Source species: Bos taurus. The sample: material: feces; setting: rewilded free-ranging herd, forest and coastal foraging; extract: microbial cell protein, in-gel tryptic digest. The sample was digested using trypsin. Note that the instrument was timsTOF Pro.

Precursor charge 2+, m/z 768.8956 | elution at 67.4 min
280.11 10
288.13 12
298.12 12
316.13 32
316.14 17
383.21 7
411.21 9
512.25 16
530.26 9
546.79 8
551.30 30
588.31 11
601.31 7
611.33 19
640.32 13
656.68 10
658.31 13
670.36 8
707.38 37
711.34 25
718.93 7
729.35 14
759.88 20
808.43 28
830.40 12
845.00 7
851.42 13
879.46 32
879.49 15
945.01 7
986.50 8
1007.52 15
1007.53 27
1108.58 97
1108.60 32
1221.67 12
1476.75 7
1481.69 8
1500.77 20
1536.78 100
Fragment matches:
* 288.13 = a_2
* 298.12 = b_2-18
* 316.13 = b_2
* 411.21 = b_3-18
* 512.25 = b_4-18
* 530.26 = b_4
* 551.30 = y_4
* 611.33 = y_11^2
* 640.32 = b_5-18
* 658.31 = b_5
* 707.38 = y_6
* 711.34 = b_6-18
* 729.35 = b_6
* 759.88 = precursor-18^2
* 808.43 = y_7
* 830.40 = b_7
* 879.46 = y_8
* 986.50 = b_9
* 1007.53 = y_9
* 1108.58 = y_10
* 1221.67 = y_11
* 1536.78 = precursor
First choice: EWITQATGVWFAK
Certainty: 0.99
Mods: none | Chemical formula: C74H105N17O19 | Mass error: -0.4 ppm | Matched intensity: 73% | Cleavages seen: 7 of 12 | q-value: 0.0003 | Species: Bos taurus | Observed mass: 1535.777 Da | Residues the ladder does not order: E1-W2, G8-V9, W10-K13